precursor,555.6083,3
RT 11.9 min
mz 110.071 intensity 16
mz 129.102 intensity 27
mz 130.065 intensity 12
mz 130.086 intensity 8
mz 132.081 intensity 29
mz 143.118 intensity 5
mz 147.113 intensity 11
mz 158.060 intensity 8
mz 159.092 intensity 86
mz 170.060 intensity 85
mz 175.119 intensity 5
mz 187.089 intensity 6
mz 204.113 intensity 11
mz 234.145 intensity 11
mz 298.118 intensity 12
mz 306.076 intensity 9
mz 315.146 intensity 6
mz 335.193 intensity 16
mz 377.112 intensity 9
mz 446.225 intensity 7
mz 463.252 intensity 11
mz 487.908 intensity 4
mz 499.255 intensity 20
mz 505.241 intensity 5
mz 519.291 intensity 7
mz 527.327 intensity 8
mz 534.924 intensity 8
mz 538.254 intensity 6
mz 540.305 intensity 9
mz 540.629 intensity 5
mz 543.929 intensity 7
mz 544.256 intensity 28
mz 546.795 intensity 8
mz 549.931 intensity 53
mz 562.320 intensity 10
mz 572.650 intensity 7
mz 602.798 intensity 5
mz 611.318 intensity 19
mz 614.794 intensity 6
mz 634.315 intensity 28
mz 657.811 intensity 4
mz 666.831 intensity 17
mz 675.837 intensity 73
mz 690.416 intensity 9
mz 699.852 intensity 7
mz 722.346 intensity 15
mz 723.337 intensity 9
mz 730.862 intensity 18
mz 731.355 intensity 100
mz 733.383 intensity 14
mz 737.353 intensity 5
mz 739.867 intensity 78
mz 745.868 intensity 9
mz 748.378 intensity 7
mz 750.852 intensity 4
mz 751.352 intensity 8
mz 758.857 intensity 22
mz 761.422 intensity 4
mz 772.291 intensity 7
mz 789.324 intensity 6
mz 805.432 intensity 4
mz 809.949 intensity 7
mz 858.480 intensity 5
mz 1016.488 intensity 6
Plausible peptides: {"WQEERMDKVQTSK": "confident, 99%"}
PTMs: none
Formula: C70H113N21O24S
Explained intensity: 55%
Bond coverage: 10 of 12
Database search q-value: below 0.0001
Peak assignments: y1+ at 147.11, y2+ at 234.15, y3+ at 335.19, y4+ at 463.25, y5+ at 562.32, y6+ at 690.42, y9++ at 546.80, y10++ at 611.32, y11++ at 675.84, y12++ at 739.87, b2+ at 315.15, y1-H2O+ at 129.10, y1-NH3+ at 130.09, y4-NH3+ at 446.23, y10-NH3++ at 602.80, y11-H2O++ at 666.83, y12-H2O++ at 730.86, y12-NH3++ at 731.36, b2-NH3+ at 298.12, b12-H2O++ at 750.85, parent-NH3+++ at 549.93, imm. W at 159.09
Apparently also in the isolation window: CSDAVDSAVSR [z=2] - y1+ at 175.12, b3+ at 306.08, b4+ at 377.11, y5+ at 519.29, y6+ at 634.32, y7+ at 733.38

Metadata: The sample is from Akkermansia muciniphila ATCC BAA-835. The peptides come from proteins digested with trypsin. Setup: Orbitrap Exploris 480, HCD.